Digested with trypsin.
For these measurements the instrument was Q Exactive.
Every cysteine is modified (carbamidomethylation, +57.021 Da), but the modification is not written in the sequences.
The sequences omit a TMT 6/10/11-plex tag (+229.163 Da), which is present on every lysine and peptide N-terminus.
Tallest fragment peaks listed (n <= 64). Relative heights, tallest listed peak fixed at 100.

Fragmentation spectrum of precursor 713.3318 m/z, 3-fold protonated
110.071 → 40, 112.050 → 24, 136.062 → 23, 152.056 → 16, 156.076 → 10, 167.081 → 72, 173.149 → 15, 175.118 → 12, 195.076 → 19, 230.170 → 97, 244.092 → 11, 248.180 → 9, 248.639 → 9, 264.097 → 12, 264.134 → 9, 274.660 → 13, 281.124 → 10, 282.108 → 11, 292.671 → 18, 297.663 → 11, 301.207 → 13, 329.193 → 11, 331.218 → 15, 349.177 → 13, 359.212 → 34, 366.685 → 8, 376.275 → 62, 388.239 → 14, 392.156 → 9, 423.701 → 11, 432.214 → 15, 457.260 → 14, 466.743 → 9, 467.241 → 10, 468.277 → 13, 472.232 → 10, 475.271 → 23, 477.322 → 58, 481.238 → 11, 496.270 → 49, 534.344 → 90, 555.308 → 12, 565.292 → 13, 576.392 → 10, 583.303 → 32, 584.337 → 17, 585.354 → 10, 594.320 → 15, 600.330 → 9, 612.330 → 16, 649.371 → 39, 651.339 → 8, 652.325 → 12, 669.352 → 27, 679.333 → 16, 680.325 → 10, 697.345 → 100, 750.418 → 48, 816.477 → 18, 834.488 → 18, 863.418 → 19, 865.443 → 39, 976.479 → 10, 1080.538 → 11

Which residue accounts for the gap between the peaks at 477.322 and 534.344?
The step is 57.022; glycine (G) has residue mass 57.021 and matches it.

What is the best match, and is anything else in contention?
EHSNPS[Phospho]PSQDTDGTK (99%)

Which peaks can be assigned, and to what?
{"y1": 376.275, "y2": 477.322, "y3": 534.344, "y4": 649.371, "y5": 750.418, "y6": 865.443, "y8": 1080.538, "b1": 359.212, "b2": 496.270, "b2(2+)": 248.639, "b3": 583.303, "b4": 697.345, "b4(2+)": 349.177, "y7-NH3": 976.479, "b3-H2O": 565.292, "b4-H2O": 679.333, "b4-NH3": 680.325, "b6-H3PO4": 863.418, "b6-H3PO4(2+)": 432.214, "a1": 331.218, "a2": 468.277, "a3": 555.308, "a4": 669.352, "internal QD": 244.092, "immonium H": 110.071, "whole tag": 230.170}

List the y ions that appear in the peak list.
y1, y2, y3, y4, y5, y6 and y8.

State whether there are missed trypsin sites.
No, none.

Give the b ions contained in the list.
b1, b2, b3 and b4.

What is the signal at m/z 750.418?
The peak at m/z 750.418 is assigned to y5, which represents the last 5 residues (TDGTK), charge 1+.